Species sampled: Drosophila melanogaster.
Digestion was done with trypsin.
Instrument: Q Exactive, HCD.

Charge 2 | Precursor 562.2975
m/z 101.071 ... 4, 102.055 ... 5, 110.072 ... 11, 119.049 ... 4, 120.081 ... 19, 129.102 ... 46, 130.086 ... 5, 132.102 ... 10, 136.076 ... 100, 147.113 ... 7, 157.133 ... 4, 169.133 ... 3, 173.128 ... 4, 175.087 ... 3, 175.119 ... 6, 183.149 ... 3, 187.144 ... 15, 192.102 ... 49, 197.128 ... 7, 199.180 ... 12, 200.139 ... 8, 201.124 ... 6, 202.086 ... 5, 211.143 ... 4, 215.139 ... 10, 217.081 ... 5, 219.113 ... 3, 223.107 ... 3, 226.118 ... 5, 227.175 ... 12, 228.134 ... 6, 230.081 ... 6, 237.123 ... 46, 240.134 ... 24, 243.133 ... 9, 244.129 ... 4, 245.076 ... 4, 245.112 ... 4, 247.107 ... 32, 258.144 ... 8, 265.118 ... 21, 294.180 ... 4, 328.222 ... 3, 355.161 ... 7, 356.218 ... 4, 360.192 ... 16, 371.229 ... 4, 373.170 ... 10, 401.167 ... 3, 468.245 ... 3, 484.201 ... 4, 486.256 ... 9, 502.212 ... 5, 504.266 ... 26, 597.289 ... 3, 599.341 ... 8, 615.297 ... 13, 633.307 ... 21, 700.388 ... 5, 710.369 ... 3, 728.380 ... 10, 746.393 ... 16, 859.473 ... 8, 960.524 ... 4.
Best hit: YTLLEKDEL
Chance of being right: 0.99
Other candidates: none
Formula: C51H82N10O18; Precursor error: -0.4 ppm; Explained intensity: 66%; Backbone bonds with an ion: 6 of 8; From protein: Endoplasmic reticulum protein 44, isoform A (ERp44, Q95TL8); Protein's organism: Drosophila melanogaster; Precursor neutral mass: 1122.580 Da
Marked peaks: 136.076 Y immonium, 237.123 a2, 247.107 b2-H2O, 504.266 y4, 240.134 internal EK-H2O, 633.307 y5, 265.118 b2, 746.393 y6, 360.192 b3-H2O, 187.144 internal TL-CO, 615.297 y5-H2O, 199.180 internal LL-CO, 227.175 internal LL, 215.139 internal TL, 373.170 internal EKD, 728.380 y6-H2O, 132.102 y1, 486.256 y4-H2O, 243.133 y2-H2O, 859.473 y7, 258.144 internal EK, 355.161 internal EKD-H2O, 197.128 internal TL-H2O, 502.212 internal EKDE, 102.055 E immonium, 217.081 internal DE-CO, 245.076 internal DE, 244.129 internal KD, 356.218 internal LLE, 960.524 y8, 371.229 internal LEK, 328.222 internal TLL